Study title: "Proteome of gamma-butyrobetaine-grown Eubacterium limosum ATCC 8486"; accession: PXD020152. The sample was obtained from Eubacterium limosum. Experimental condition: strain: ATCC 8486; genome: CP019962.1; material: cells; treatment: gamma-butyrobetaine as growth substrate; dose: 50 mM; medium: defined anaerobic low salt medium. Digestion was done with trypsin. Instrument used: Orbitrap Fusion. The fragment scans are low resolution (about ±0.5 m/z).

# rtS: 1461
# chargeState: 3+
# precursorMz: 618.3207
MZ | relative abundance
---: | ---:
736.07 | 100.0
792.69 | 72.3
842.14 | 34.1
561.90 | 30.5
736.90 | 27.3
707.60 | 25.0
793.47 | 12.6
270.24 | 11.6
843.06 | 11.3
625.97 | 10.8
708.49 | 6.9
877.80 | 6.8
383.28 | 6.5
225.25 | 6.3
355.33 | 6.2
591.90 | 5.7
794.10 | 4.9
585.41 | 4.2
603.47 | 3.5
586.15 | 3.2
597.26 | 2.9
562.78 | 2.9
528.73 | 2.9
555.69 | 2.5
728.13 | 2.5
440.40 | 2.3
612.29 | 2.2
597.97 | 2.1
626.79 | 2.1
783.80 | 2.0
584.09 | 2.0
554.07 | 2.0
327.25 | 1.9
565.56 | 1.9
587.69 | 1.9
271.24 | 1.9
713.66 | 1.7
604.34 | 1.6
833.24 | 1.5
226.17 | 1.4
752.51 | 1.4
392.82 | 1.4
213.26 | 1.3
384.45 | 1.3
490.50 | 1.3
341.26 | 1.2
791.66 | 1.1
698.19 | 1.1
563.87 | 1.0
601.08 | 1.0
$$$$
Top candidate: VAVIGYGSQGHAHALNMK
Conf.: 99%
Elemental formula: C81H129N25O23S; Monoisotopic mass: 1851.9414 Da; Mass error: -0.6 ppm; Backbone bonds with an ion: 7 of 17; From protein: Ketol-acid reductoisomerase (NADP(+)) (ilvC, A0A0U3G7G1); Protein's organism: Eubacterium limosum; Neutral mass: 1851.940 Da
Peak labels:
597.26 y11++
625.97 y12++
707.60 y13++
736.07 y14++
792.69 y15++
842.14 y16++
877.80 y17++
270.24 b3
383.28 b4
440.40 b5
603.47 b6
355.33 a4
561.90 y16+++ or b12-H2O++
384.45 b4 isotope
604.34 b6 isotope